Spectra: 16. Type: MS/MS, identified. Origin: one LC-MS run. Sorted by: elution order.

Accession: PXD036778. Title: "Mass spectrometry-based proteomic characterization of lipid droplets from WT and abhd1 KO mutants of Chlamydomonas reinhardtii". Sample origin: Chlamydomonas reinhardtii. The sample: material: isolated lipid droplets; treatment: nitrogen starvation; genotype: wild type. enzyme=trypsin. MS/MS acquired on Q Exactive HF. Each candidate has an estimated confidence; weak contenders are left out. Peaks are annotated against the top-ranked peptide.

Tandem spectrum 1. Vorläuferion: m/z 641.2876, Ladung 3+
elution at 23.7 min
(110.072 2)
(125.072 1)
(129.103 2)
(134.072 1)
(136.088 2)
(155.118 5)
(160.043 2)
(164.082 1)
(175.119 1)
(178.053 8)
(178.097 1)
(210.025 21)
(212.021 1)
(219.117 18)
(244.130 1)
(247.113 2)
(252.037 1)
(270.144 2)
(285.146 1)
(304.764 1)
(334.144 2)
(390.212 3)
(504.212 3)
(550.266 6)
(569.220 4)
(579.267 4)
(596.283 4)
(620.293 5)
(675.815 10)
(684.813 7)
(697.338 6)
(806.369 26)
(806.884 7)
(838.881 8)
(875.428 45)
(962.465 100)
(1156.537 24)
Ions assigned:
| m/z | ion |
|---|---|
| 175.119 | y_1 |
| 390.212 | y_3 |
| 875.428 | y_9 |
| 962.465 | y_10 |
| 550.266 | y_11++ |
| 1156.537 | y_12 |
| 247.113 | b_2 |
| 334.144 | b_3 |
| 270.144 | b_3-CH4SO |
| 219.117 | a_2 |
| 244.130 | internal VSG |
| 110.072 | imm. H |
First choice: M[Oxidation]VSGVEM[Oxidation]GHSGSNGGLTNR
Estimated probability: 0.90

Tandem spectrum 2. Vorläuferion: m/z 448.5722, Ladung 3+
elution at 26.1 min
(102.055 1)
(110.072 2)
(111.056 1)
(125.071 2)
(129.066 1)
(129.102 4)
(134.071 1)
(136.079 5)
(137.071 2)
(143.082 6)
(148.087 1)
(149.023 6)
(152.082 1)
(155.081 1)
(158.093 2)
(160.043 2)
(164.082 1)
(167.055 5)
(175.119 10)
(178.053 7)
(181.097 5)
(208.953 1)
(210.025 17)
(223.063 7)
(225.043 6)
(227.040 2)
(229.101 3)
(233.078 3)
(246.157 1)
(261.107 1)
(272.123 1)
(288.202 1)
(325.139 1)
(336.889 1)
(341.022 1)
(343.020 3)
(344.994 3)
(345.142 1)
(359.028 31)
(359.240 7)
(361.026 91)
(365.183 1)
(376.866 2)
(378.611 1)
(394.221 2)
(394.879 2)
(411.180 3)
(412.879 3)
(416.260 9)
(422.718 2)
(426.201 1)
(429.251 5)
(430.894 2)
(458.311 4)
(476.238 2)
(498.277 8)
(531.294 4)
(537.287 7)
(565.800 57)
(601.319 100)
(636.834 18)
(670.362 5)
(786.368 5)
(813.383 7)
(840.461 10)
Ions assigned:
| m/z | ion |
|---|---|
| 175.119 | y_1 |
| 288.202 | y_2 |
| 416.260 | y_3 |
| 531.294 | y_4 |
| 429.251 | y_7++ |
| 537.287 | y_9++ |
| 565.800 | y_10++ |
| 601.319 | y_11++ |
| 636.834 | y_12++ |
| 143.082 | b_2 |
| 158.093 | y_1-NH3 |
| 670.362 | y_5-NH3 |
| 840.461 | y_7-NH3 |
| 125.071 | b_2-H2O |
| 129.066 | internal AG |
| 345.142 | internal AGSE |
| 102.055 | imm. E |
First choice: AAAGSEAVRDQIR
Estimated probability: 0.99

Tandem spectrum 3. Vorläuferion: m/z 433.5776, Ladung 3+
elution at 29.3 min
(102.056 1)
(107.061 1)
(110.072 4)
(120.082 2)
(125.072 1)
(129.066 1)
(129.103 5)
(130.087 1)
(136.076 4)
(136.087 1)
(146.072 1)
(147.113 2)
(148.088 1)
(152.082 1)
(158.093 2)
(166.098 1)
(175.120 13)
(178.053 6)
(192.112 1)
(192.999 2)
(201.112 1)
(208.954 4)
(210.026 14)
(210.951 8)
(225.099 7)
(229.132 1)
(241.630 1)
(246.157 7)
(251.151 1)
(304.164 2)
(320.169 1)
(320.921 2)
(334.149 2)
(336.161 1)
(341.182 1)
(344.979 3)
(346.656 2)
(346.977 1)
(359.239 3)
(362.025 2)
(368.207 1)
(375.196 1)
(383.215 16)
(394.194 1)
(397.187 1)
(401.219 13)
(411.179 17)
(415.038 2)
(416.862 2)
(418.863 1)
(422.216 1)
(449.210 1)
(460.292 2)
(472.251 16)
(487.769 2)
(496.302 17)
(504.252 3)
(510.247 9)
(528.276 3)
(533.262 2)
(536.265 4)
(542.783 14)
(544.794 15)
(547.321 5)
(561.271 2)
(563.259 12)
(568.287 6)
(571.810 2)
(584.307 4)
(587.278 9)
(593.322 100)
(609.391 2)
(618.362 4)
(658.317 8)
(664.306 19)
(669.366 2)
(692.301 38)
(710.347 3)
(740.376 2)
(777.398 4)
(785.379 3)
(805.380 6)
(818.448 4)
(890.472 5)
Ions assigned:
| m/z | ion |
|---|---|
| 175.120 | y_1 |
| 246.157 | y_2 |
| 359.239 | y_3 |
| 460.292 | y_4 |
| 547.321 | y_5 |
| 618.362 | y_6 |
| 818.448 | y_8 |
| 487.769 | y_9++ |
| 544.794 | y_10++ |
| 593.322 | y_11++ |
| 341.182 | b_6++ |
| 158.093 | y_1-NH3 |
| 229.132 | y_2-NH3 |
| 584.307 | y_11-H2O++ |
| 368.207 | internal PNR |
| 568.287 | internal PNRAE |
| 102.056 | imm. E |
First choice: IPNRAEASTLAR
Estimated probability: 0.99
Likely also present: YRENELLHAR (3+, m/z 434.23): y_3 383.215, y_4 496.302, b_4 563.259, b_5 692.301

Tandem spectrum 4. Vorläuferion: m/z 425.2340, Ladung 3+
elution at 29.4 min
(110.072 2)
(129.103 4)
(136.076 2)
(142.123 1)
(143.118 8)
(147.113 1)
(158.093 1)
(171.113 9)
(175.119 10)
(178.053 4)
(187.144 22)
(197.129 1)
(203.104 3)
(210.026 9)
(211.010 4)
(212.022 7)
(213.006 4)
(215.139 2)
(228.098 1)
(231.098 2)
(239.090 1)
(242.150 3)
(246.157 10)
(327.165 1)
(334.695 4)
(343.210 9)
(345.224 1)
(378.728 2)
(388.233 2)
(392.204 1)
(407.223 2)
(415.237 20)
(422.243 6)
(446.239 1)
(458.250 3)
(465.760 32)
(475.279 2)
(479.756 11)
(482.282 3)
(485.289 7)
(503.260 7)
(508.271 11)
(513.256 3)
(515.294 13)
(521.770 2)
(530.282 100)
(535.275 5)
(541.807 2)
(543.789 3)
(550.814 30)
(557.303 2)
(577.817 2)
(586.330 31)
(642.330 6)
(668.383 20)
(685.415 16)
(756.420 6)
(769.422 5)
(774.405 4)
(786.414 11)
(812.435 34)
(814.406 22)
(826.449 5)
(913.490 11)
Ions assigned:
| m/z | ion |
|---|---|
| 175.119 | y_1 |
| 246.157 | y_2 |
| 503.260 | y_4 |
| 415.237 | y_7++ |
| 479.756 | y_8++ |
| 530.282 | y_9++ |
| 215.139 | b_2 |
| 158.093 | y_1-NH3 |
| 642.330 | y_5-NH3 |
| 812.435 | y_7-NH3 |
| 521.770 | y_9-NH3++ |
| 577.817 | y_10-H2O++ |
| 197.129 | b_2-H2O |
| 187.144 | a_2 |
| 143.118 | internal GL-CO |
| 171.113 | internal GL |
| 203.104 | internal TE-CO |
| 231.098 | internal TE |
First choice: TITEGLRQEAR
Estimated probability: 0.99

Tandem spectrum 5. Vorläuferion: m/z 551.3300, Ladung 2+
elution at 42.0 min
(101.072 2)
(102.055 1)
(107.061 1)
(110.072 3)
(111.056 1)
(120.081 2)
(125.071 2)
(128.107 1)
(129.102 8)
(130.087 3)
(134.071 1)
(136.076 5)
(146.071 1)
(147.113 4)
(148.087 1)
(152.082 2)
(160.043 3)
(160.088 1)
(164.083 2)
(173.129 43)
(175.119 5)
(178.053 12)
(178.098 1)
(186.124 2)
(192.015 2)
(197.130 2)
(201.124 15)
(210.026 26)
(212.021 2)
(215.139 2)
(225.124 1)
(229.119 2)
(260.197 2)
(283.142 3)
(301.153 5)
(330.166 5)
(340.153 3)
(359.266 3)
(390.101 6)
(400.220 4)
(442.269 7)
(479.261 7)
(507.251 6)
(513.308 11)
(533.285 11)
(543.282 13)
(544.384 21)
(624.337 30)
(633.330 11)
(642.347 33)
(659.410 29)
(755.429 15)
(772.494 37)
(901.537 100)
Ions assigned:
| m/z | ion |
|---|---|
| 147.113 | y_1 |
| 260.197 | y_2 |
| 359.266 | y_3 |
| 544.384 | y_5 |
| 659.410 | y_6 |
| 772.494 | y_7 |
| 901.537 | y_8 |
| 201.124 | b_2 |
| 330.166 | b_3 |
| 129.102 | y_1-H2O |
| 130.087 | y_1-NH3 |
| 442.269 | y_8-H2O++ |
| 173.129 | a_2 |
| 186.124 | internal GK |
| 229.119 | internal VE |
| 301.153 | internal DGK |
| 400.220 | internal DGKV |
| 102.055 | imm. E |
First choice: TVELDGKVIK
Estimated probability: 0.99

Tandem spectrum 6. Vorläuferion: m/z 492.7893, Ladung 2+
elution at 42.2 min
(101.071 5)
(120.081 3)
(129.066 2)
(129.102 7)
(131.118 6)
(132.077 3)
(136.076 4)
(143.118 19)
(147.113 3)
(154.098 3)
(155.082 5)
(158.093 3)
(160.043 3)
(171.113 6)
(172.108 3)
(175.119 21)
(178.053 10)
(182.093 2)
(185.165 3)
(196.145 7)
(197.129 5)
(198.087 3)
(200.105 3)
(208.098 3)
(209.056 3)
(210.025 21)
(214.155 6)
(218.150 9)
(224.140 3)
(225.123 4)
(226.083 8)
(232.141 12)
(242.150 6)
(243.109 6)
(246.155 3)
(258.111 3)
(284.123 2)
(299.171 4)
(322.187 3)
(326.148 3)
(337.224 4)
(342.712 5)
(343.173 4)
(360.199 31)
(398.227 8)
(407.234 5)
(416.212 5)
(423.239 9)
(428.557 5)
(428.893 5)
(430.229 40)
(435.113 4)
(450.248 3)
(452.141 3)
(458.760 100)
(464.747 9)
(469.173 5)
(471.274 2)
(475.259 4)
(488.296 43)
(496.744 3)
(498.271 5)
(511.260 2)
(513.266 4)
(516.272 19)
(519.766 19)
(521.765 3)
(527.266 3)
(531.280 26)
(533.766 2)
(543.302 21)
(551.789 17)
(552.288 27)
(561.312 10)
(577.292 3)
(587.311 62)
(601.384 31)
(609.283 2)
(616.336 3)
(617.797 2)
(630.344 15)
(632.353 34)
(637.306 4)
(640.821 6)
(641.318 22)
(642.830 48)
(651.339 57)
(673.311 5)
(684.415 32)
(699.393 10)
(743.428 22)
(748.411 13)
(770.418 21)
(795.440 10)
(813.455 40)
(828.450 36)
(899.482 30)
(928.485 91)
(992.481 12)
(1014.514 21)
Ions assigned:
| m/z | ion |
|---|---|
| 147.113 | y_1 |
| 218.150 | y_2 |
| 430.229 | y_4 |
| 531.280 | y_5 |
| 630.344 | y_6 |
| 743.428 | y_7 |
| 242.150 | b_2 |
| 129.102 | y_1-H2O |
| 513.266 | y_5-H2O |
| 224.140 | b_2-H2O |
| 225.123 | b_2-NH3 |
| 337.224 | b_3-H2O |
| 101.071 | a_1 |
| 214.155 | a_2 |
First choice: QILVTPDAK
Estimated probability: 0.90

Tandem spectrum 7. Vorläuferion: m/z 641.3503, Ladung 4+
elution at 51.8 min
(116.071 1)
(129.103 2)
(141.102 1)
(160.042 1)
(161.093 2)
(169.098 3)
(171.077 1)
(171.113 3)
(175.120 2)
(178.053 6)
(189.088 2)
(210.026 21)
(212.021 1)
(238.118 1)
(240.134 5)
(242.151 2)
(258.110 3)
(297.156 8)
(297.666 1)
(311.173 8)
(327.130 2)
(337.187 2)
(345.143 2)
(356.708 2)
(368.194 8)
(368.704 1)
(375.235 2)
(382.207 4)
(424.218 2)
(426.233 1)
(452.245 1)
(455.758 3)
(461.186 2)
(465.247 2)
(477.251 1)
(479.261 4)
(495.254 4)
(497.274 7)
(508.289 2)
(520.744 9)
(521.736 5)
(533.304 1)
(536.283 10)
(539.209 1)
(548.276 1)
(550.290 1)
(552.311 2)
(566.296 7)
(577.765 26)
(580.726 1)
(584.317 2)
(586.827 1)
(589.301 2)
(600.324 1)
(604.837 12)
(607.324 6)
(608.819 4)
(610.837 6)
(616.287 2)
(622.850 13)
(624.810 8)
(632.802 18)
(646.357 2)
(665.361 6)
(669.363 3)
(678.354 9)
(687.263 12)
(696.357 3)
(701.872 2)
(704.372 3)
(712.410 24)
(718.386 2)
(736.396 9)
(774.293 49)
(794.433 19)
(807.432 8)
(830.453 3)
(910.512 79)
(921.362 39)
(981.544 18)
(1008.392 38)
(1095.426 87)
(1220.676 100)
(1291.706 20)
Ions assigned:
| m/z | ion |
|---|---|
| 712.410 | y_7 |
| 356.708 | y_7++ |
| 910.512 | y_9 |
| 455.758 | y_9++ |
| 981.544 | y_10 |
| 1220.676 | y_13 |
| 610.837 | y_13++ |
| 1291.706 | y_14 |
| 646.357 | y_14++ |
| 794.433 | y_17++ |
| 171.113 | b_2 |
| 242.151 | b_3 |
| 426.233 | b_5 |
| 497.274 | b_6 |
| 665.361 | b_8 |
| 736.396 | b_9 |
| 807.432 | b_10 |
| 129.103 | y_1-H2O |
| 701.872 | y_15-NH3++ |
| 479.261 | b_6-H2O |
| 718.386 | b_9-H2O |
| 240.134 | internal AAP |
| 297.156 | internal PAQ |
| 311.173 | internal APAA |
| 337.187 | internal APAP |
| 368.194 | internal APAQ |
| 424.218 | internal PSAPA |
| 465.247 | internal PAPAQ |
| 495.254 | internal PSAPAA |
| 536.283 | internal PAPAQA |
First choice: VAAPSAPAAAPAPAQAPAAAPTPARPGSK
Estimated probability: 0.90

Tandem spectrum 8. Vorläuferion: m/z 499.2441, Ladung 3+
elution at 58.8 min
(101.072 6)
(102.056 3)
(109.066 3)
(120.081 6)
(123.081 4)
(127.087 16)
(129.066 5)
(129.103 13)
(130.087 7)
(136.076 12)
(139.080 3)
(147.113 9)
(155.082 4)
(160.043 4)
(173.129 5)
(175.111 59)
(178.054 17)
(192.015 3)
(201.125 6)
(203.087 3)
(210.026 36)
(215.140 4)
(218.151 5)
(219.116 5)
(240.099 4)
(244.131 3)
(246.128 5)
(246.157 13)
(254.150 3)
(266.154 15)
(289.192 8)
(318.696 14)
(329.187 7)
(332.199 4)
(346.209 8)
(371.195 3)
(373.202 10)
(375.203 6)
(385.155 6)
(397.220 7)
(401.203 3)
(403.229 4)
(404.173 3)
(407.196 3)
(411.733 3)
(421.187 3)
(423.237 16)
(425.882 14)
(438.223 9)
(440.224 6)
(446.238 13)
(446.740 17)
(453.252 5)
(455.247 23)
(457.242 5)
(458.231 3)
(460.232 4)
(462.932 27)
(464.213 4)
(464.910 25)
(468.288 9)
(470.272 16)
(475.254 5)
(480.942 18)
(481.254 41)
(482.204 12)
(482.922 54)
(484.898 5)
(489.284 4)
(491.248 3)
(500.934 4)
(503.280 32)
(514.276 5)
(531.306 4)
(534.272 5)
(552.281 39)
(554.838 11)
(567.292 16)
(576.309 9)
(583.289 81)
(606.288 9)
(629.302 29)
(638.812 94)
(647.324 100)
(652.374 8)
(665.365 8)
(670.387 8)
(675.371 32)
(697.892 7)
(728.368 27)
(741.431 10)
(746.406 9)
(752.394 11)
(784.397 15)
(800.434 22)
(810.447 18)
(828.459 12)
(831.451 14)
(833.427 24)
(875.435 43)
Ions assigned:
| m/z | ion |
|---|---|
| 246.157 | y_2 |
| 375.203 | y_3 |
| 531.306 | y_4 |
| 266.154 | y_4++ |
| 373.202 | y_6++ |
| 446.740 | y_7++ |
| 503.280 | y_8++ |
| 583.289 | y_9++ |
| 647.324 | y_10++ |
| 203.087 | b_2 |
| 514.276 | y_4-NH3 |
| 629.302 | y_5-NH3 |
| 728.368 | y_6-NH3 |
| 875.435 | y_7-NH3 |
| 438.223 | y_7-NH3++ |
| 638.812 | y_10-NH3++ |
| 475.254 | internal LFVD |
| 101.072 | imm. Q |
| 102.056 | imm. E |
| 120.081 | imm. F |
First choice: AMQC[Carbamidomethyl]LFVDREAR
Estimated probability: 0.99

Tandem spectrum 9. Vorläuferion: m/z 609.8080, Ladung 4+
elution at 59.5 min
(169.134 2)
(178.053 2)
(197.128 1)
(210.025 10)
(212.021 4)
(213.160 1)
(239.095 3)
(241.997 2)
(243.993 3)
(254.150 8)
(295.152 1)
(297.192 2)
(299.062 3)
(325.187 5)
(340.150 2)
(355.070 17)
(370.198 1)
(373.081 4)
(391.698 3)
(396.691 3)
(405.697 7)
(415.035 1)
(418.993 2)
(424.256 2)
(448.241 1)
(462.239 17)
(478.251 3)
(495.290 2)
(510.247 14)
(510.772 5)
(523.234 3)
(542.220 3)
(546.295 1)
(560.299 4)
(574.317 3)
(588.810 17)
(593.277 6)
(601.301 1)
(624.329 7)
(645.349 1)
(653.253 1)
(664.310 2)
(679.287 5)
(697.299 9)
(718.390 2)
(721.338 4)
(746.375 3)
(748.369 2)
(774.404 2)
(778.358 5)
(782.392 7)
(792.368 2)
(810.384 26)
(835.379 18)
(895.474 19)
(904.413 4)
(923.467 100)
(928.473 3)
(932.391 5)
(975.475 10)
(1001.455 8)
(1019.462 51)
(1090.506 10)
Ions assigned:
| m/z | ion |
|---|---|
| 478.251 | y_4 |
| 593.277 | y_5 |
| 664.310 | y_6 |
| 721.338 | y_7 |
| 778.358 | y_8 |
| 835.379 | y_9 |
| 1019.462 | y_11 |
| 1090.506 | y_12 |
| 523.234 | b_5 |
| 697.299 | b_7 |
| 810.384 | b_8 |
| 405.697 | b_8++ |
| 923.467 | b_9 |
| 462.239 | b_9++ |
| 560.299 | b_11++ |
| 588.810 | b_12++ |
| 624.329 | b_13++ |
| 1001.455 | y_11-H2O |
| 748.369 | y_17-H2O++ |
| 679.287 | b_7-H2O |
| 340.150 | b_7-H2O++ |
| 792.368 | b_8-H2O |
| 396.691 | b_8-H2O++ |
| 782.392 | a_8 |
| 895.474 | a_9 |
| 169.134 | internal PV-CO |
| 197.128 | internal PV |
| 254.150 | internal PVG |
| 325.187 | internal PVGA |
| 424.256 | internal PVGAV |
| 495.290 | internal PVGAVA |
First choice: RGHGDSSLLPVGAVAPSGGGADETTK
Estimated probability: 0.99

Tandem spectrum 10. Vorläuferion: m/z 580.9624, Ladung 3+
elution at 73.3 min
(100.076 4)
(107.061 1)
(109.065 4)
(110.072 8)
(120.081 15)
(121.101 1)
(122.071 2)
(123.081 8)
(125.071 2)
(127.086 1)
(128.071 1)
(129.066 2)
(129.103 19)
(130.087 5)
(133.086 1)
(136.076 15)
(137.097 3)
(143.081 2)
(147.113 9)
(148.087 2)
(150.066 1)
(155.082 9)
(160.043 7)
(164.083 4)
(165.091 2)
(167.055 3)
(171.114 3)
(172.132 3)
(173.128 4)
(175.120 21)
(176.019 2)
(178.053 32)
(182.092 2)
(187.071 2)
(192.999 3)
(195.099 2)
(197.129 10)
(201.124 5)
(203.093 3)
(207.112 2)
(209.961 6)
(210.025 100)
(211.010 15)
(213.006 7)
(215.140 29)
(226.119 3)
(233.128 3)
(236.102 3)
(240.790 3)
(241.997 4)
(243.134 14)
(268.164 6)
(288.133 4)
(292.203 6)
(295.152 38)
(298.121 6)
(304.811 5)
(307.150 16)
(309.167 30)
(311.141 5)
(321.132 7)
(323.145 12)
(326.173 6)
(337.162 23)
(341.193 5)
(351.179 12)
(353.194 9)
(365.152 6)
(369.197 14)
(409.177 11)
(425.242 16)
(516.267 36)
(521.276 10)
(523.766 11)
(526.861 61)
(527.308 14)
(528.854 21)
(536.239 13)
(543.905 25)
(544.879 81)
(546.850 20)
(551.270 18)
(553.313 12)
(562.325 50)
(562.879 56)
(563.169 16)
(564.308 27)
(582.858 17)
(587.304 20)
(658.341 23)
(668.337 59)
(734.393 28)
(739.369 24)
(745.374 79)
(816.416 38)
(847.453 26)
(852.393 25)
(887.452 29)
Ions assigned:
| m/z | ion |
|---|---|
| 175.120 | y_1 |
| 369.197 | y_3 |
| 516.267 | y_4 |
| 587.304 | y_5 |
| 658.341 | y_6 |
| 745.374 | y_7 |
| 816.416 | y_8 |
| 887.452 | y_9 |
| 295.152 | y_2-NH3 |
| 268.164 | internal PGI |
| 110.072 | imm. H |
| 120.081 | imm. F |
First choice: SVPGISGGGAAAASAAFGHR
Estimated probability: 0.90

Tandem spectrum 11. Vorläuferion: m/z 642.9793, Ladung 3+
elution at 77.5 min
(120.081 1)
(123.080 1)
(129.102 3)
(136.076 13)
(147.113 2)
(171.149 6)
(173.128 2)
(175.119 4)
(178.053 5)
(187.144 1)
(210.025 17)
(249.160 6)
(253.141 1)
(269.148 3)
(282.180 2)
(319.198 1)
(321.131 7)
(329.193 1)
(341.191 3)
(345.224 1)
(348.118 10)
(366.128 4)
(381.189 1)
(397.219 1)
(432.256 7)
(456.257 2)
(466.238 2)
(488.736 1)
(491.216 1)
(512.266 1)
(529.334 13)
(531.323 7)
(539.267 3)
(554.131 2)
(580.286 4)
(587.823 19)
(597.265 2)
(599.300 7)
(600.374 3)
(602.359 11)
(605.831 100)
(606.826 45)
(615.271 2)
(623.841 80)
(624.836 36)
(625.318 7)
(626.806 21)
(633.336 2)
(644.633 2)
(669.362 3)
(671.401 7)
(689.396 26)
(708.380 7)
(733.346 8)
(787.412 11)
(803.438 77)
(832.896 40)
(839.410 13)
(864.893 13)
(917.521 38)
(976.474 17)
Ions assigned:
| m/z | ion |
|---|---|
| 175.119 | y_1 |
| 466.238 | y_3 |
| 580.286 | y_4 |
| 708.380 | y_5 |
| 839.410 | y_6 |
| 976.474 | y_7 |
| 488.736 | y_7++ |
| 626.806 | y_9++ |
| 864.893 | y_13++ |
| 832.896 | y_13-CH4SO++ |
| 171.149 | a_2 |
| 120.081 | imm. F |
| 136.076 | imm. Y |
First choice: VVSIEM[Oxidation]FEHMKNYQR
Estimated probability: 0.90

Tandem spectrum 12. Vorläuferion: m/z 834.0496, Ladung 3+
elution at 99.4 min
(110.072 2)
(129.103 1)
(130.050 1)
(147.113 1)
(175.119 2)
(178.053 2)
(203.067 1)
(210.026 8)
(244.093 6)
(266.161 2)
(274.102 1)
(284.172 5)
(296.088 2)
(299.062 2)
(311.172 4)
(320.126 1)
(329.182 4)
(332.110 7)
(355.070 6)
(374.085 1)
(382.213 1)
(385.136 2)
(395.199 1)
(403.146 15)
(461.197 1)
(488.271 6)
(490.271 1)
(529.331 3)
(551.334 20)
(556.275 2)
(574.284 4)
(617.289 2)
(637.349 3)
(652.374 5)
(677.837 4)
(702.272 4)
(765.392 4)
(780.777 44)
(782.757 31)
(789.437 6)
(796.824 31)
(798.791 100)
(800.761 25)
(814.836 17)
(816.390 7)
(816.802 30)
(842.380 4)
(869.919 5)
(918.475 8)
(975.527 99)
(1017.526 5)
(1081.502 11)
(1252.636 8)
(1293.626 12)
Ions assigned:
| m/z | ion |
|---|---|
| 147.113 | y_1 |
| 284.172 | y_2 |
| 551.334 | y_5 |
| 652.374 | y_6 |
| 789.437 | y_7 |
| 918.475 | y_8 |
| 1293.626 | y_11 |
| 130.050 | b_1 |
| 332.110 | b_3 |
| 403.146 | b_4 |
| 129.103 | y_1-H2O |
| 266.161 | y_2-H2O |
| 385.136 | b_4-H2O |
| 110.072 | imm. H |
First choice: [Acetyl]-SSDAM[Oxidation]TINESLM[Oxidation]EVEHTPAVHK
Estimated probability: 0.90

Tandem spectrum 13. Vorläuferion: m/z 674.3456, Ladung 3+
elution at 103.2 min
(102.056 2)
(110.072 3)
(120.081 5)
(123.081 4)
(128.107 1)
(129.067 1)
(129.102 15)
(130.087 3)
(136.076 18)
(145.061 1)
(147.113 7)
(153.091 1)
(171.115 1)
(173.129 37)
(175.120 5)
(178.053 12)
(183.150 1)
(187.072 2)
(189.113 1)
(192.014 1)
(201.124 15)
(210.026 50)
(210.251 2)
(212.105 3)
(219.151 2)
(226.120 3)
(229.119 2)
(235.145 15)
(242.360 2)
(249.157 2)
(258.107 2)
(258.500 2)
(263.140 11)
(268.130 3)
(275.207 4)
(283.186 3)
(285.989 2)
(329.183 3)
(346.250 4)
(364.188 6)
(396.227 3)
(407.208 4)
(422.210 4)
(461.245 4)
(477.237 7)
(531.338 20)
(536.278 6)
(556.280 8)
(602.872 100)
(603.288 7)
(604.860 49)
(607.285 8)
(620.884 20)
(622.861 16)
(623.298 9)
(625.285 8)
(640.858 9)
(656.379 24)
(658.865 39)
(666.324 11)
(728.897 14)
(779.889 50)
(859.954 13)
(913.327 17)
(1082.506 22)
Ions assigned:
| m/z | ion |
|---|---|
| 147.113 | y_1 |
| 275.207 | y_2 |
| 346.250 | y_3 |
| 536.278 | y_9++ |
| 779.889 | y_13++ |
| 201.124 | b_2 |
| 364.188 | b_3 |
| 129.102 | y_1-H2O |
| 130.087 | y_1-NH3 |
| 607.285 | y_10-H2O++ |
| 173.129 | a_2 |
| 477.237 | internal YVVD |
| 102.056 | imm. E |
| 110.072 | imm. H |
| 136.076 | imm. Y |
First choice: SIYVVDLC[Carbamidomethyl]HSLC[Carbamidomethyl]EVAKK
Estimated probability: 0.90

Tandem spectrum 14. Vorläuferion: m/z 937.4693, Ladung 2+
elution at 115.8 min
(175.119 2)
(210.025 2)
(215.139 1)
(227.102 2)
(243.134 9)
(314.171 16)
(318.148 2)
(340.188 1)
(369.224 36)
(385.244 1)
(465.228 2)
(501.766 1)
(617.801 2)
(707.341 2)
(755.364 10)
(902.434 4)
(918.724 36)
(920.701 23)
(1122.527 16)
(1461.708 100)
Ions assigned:
| m/z | ion |
|---|---|
| 175.119 | y_1 |
| 369.224 | y_3 |
| 755.364 | y_7 |
| 902.434 | y_8 |
| 1122.527 | y_10 |
| 1461.708 | y_13 |
| 243.134 | b_2 |
| 314.171 | b_3 |
| 215.139 | a_2 |
| 227.102 | internal PE |
| 340.188 | internal PEL |
| 707.341 | internal PELGYF |
First choice: LEAVPELGYFPSSDPPR
Estimated probability: 0.99

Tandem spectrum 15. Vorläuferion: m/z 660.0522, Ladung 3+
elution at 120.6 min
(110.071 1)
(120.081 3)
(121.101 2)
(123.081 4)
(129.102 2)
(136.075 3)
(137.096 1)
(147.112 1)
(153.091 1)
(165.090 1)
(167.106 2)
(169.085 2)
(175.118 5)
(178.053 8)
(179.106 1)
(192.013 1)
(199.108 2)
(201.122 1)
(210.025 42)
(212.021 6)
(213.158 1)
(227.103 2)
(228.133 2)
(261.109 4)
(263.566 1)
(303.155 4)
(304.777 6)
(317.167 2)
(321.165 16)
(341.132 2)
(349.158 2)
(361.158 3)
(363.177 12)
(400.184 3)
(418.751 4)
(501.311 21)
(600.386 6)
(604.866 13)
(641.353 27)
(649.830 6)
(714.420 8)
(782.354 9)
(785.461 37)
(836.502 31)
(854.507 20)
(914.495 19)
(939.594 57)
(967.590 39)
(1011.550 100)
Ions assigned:
| m/z | ion |
|---|---|
| 175.118 | y_1 |
| 501.311 | y_5 |
| 600.386 | y_6 |
| 714.420 | y_7 |
| 785.461 | y_8 |
| 914.495 | y_9 |
| 1011.550 | y_10 |
| 854.507 | b_8 |
| 967.590 | b_9 |
| 836.502 | b_8-H2O |
| 418.751 | b_8-H2O++ |
| 939.594 | a_9 |
| 199.108 | internal PE-CO |
| 201.122 | internal LS |
| 227.103 | internal PE |
| 228.133 | internal VGA |
First choice: RPLSLSLSLPEANVGAVVR
Estimated probability: 0.90

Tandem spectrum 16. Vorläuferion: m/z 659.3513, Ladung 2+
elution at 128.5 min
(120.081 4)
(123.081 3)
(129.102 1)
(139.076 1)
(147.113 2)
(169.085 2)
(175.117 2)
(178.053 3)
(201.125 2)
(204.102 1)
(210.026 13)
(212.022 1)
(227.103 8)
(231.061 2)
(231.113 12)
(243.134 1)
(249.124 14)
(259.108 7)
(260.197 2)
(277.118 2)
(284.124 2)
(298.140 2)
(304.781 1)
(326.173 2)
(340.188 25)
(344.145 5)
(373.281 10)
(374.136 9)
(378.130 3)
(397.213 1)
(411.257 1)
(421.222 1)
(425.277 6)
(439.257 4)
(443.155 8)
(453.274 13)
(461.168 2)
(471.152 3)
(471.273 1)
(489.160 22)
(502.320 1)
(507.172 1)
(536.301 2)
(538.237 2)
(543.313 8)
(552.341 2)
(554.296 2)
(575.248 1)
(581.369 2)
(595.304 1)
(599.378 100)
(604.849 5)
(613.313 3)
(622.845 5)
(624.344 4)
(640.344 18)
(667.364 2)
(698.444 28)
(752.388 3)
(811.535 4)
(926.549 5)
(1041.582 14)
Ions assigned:
| m/z | ion |
|---|---|
| 147.113 | y_1 |
| 260.197 | y_2 |
| 373.281 | y_3 |
| 502.320 | y_4 |
| 599.378 | y_5 |
| 698.444 | y_6 |
| 811.535 | y_7 |
| 926.549 | y_8 |
| 1041.582 | y_9 |
| 277.118 | b_2 |
| 507.172 | b_4 |
| 129.102 | y_1-H2O |
| 581.369 | y_5-H2O |
| 259.108 | b_2-H2O |
| 374.136 | b_3-H2O |
| 489.160 | b_4-H2O |
| 249.124 | a_2 |
| 227.103 | internal PE |
| 231.061 | internal DD |
| 243.134 | internal EL |
| 326.173 | internal VPE |
| 340.188 | internal PEL |
| 344.145 | internal DDL |
| 378.130 | internal FDD |
| 439.257 | internal LVPE |
| 453.274 | internal PELL |
| 120.081 | imm. F |
First choice: EFDDLVPELLK
Estimated probability: 0.99